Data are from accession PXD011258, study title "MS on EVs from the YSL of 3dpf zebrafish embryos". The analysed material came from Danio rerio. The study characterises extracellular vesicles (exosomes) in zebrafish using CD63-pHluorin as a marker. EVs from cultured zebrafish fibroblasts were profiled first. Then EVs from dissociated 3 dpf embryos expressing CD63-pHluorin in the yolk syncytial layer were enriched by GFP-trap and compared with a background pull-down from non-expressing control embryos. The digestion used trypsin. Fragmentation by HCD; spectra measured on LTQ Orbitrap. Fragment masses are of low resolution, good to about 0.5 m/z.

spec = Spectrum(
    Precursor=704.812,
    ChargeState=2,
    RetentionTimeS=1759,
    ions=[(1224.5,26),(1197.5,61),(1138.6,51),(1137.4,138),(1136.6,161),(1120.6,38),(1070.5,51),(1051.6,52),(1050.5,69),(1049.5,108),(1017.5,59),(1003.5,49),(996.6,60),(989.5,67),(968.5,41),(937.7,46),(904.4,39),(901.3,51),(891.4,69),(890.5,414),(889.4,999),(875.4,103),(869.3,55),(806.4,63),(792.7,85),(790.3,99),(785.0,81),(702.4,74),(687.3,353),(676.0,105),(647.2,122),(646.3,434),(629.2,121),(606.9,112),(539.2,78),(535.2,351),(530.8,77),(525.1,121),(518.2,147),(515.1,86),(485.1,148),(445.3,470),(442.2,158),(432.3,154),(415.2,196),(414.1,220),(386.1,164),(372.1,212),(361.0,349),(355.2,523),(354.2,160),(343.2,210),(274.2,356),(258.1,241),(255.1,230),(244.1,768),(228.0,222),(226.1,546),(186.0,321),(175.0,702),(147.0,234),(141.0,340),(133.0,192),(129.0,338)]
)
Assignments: 147.0 = y1, 244.1 = y2, 372.1 = y3, 535.2 = y4, 889.4 = y7, 445.3 = y7^2, 1049.5 = y8, 525.1 = y8^2, 1136.6 = y9, 186.0 = b3, 129.0 = y1-H2O, 226.1 = y2-H2O, 354.2 = y3-H2O, 518.2 = y4-NH3, 646.3 = y5-H2O, 255.1 = b4-H2O, 890.5 = y7 13C, 1050.5 = y8 13C
Sequence: GGASSC[Carbamidomethyl]PQEYQPK
Confidence in the match: high
Other candidates: none
Modifications: carbamidomethylation on C6 | Elemental formula: C58H89N17O22S | Monoisotopic mass: 1407.6089 Da | Bonds covered: 8 of 12 | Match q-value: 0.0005 | From protein: Solute carrier family 6 member 6b isoform X1 (slc6a6b, A0AC58IEX0) | Precursor neutral mass: 1407.609 Da | Residues whose order the peaks leave open: G1-A3, P7-E9